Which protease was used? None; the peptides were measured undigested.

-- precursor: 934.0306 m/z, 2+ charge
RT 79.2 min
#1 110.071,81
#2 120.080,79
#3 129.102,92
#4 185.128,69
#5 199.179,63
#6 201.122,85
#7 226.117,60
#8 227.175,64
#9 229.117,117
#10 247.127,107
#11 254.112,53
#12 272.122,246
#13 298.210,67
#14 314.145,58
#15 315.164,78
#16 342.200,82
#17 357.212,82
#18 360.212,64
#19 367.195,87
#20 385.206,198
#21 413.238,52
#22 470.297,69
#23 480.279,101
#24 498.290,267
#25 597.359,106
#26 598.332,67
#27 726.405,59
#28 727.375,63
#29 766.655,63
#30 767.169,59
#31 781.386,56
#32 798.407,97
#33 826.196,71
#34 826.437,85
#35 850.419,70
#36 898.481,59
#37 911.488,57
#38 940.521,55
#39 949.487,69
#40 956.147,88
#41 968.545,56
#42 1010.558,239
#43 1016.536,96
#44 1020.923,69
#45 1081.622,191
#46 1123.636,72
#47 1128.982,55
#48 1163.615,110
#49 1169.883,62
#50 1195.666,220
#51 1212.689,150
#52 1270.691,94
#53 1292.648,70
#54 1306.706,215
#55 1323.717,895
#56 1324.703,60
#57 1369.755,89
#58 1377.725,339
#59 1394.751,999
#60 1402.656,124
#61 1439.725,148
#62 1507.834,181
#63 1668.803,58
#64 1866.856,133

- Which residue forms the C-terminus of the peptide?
  L/I (leucine or isoleucine).

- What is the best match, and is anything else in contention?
  EAALLVEKNLNQALLDL (0.99)

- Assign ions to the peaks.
  247.127: y2
360.212: y3
1270.691: y11
1369.755: y12
272.122: b3
385.206: b4
498.290: b5
597.359: b6
726.405: b7
968.545: b9
1081.622: b10
1195.666: b11
598.332: b11++
1323.717: b12
1394.751: b13
1507.834: b14
229.117: y2-H2O
342.200: y3-H2O
1123.636: y10-H2O
254.112: b3-H2O
367.195: b4-H2O
480.279: b5-H2O
1306.706: b12-NH3
1377.725: b13-NH3
357.212: a4
470.297: a5
185.128: int(AL)
199.179: int(LL-CO)
227.175: int(LL)
298.210: int(ALL)
314.145: int(NQA)
413.238: int(ALLD)
Likely interfering peptide: SLNIFETIVNNRVFSN [z=2] - b2 201.122, b3 315.164, y10 1163.615, y11 1292.648, y12 1439.725